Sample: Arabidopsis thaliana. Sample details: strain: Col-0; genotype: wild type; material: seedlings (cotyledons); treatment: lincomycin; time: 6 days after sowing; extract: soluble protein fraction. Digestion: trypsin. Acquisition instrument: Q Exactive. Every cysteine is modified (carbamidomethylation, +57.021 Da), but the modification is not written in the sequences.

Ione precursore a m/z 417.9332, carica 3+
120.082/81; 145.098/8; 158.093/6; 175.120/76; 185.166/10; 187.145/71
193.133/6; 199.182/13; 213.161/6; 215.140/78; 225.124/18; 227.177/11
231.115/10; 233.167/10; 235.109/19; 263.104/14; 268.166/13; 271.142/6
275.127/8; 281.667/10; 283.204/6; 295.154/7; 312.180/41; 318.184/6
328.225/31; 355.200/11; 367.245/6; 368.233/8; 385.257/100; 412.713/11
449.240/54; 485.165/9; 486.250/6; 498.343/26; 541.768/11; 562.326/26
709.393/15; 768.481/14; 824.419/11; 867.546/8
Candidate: ATLVVGNVLPLR
Estimated confidence: 90%
Precursor error: +5.4 ppm
Cleavages seen: 4 of 11
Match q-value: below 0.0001
Residues whose order the peaks leave open: A1-V5, G6-V8, P10-L11
Annotation: a2 at 145.098 | y1-NH3 at 158.093 | y1 at 175.120 | y3++ at 193.133 | b3-H2O at 268.166 | internal VGN at 271.142 | y3-H2O at 367.245 | y3-NH3 at 368.233 | y3 at 385.257 | y4 at 498.343 | y7 at 768.481 | b9 at 867.546